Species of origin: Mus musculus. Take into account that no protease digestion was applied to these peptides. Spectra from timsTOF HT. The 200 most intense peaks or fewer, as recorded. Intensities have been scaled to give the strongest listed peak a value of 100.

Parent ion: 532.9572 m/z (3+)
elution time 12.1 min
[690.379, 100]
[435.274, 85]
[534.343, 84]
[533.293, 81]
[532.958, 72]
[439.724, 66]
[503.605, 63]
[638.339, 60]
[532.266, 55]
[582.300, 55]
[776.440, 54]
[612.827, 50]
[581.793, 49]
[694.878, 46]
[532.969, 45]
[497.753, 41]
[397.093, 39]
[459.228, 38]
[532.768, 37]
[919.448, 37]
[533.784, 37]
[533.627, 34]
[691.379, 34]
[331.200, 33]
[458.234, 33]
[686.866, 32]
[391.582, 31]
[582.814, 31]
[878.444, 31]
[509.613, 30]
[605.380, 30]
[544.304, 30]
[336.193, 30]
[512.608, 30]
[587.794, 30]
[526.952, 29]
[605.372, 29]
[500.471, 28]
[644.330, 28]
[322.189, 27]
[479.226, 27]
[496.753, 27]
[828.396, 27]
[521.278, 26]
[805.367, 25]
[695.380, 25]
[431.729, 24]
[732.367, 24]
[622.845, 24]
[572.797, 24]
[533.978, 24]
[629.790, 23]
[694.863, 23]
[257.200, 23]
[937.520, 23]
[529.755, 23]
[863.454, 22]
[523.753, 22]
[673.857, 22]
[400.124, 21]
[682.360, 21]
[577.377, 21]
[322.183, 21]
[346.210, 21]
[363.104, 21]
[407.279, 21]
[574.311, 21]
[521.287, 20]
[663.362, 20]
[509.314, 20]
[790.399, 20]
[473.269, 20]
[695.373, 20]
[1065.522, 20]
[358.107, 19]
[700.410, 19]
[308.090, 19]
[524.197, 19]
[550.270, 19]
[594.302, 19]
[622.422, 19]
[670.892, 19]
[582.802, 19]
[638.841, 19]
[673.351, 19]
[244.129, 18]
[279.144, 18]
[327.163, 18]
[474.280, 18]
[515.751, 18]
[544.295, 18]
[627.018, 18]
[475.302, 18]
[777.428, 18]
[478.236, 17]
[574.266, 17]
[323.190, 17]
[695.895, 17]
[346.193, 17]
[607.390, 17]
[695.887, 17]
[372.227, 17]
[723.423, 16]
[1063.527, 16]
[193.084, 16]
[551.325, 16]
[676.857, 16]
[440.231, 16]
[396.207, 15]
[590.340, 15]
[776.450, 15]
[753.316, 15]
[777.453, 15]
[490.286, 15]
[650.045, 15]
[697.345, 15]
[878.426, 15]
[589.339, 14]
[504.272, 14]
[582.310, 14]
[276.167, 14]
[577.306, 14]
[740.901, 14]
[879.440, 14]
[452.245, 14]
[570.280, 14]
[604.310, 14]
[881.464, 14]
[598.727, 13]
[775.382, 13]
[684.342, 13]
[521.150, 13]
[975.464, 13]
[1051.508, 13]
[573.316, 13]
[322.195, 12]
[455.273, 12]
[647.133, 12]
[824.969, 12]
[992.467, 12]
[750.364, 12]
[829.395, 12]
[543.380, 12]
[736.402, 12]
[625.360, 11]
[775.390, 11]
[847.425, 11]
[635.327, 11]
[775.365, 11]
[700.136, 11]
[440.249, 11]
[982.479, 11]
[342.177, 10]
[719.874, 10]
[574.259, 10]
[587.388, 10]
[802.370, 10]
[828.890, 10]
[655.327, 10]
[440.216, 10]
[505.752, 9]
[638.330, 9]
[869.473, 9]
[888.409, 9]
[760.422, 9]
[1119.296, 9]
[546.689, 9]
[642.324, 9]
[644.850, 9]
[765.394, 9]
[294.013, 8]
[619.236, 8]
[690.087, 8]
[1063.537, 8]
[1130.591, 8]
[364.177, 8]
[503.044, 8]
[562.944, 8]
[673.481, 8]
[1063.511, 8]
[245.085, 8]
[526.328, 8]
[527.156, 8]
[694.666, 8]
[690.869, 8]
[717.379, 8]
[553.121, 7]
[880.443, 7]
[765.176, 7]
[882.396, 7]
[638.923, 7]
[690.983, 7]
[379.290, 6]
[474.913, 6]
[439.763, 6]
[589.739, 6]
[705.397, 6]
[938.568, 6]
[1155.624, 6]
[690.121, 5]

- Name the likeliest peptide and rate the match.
  AHLIVANGMTDKKAQ
Chance of being right: 99%

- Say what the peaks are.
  {"346.210": "y3", "589.339": "y5", "690.379": "y6", "878.444": "y8", "439.724": "y8^2", "496.753": "y9^2", "1063.527": "y10", "581.793": "y11^2", "638.339": "y12^2", "694.878": "y13^2", "322.189": "b3", "435.274": "b4", "605.380": "b6", "776.440": "b8", "673.351": "y6-NH3", "975.464": "y9-NH3", "523.753": "y10-NH3^2", "572.797": "y11-H2O^2", "717.379": "b14-NH3^2", "407.279": "a4", "526.952": "parent-H2O^3", "532.958": "parent^3", "342.177": "int VANG", "372.227": "int DKK", "533.293": "parent^3 13C", "533.627": "parent^3 13C2", "638.841": "y12^2 13C", "691.379": "y6 13C", "695.380": "y13^2 13C", "695.887": "y13^2 13C2", "879.440": "y8 13C", "880.443": "y8 13C2"}

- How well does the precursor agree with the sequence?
  Using the theoretical m/z of 532.9557, one obtains an error of +2.8 ppm.

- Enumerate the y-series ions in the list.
  y3, y5, y6, y8, y9, y10, y11, y12 and y13.

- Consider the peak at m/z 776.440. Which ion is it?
  The identity of the m/z 776.440 peak is b8: the first 8 residues (AHLIVANG), charge 1+.